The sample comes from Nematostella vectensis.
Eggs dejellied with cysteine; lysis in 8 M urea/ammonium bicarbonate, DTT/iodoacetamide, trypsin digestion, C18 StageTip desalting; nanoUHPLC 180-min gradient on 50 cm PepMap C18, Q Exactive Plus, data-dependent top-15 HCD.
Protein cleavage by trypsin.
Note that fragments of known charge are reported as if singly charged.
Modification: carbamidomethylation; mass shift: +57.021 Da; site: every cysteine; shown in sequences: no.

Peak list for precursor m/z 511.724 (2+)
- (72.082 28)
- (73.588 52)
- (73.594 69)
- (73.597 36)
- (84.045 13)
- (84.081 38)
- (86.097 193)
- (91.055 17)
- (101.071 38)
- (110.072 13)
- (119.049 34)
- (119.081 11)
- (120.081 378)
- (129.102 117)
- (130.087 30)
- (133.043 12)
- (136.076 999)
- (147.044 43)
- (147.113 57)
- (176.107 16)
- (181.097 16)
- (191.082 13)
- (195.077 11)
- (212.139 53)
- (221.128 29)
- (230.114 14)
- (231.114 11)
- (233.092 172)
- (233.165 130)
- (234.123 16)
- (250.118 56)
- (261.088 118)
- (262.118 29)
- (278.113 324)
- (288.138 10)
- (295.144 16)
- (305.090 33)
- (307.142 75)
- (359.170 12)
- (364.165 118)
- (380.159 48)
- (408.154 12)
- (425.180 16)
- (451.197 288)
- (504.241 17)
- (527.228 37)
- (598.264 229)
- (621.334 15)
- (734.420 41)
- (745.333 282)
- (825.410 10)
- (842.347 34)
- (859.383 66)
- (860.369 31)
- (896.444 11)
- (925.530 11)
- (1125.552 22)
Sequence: YNFFSGCK - 99%
Mods: only the fixed ones | Molecular formula: C47H63N11O13S | Calculated mass: 1021.4328 Da | Bonds covered: 7 of 7 | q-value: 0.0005 | Taxon: Nematostella vectensis | Order taken from the database: none
Ions assigned:
imm(K-NH3)	84.081
imm(F)	120.081
y1-H2O	129.102
y1-NH3	130.087
imm(C(cam))	133.043
imm(Y)	136.076
y1	147.113
internal NF-CO	234.123
a2	250.118
b2-NH3	261.088
internal NF	262.118
b2	278.113
internal FF	295.144
internal SGC	305.090
y2	307.142
y3	364.165
b3-NH3	408.154
b3	425.180
y4	451.197
y5	598.264
y6	745.333
y7-NH3	842.347
y7	859.383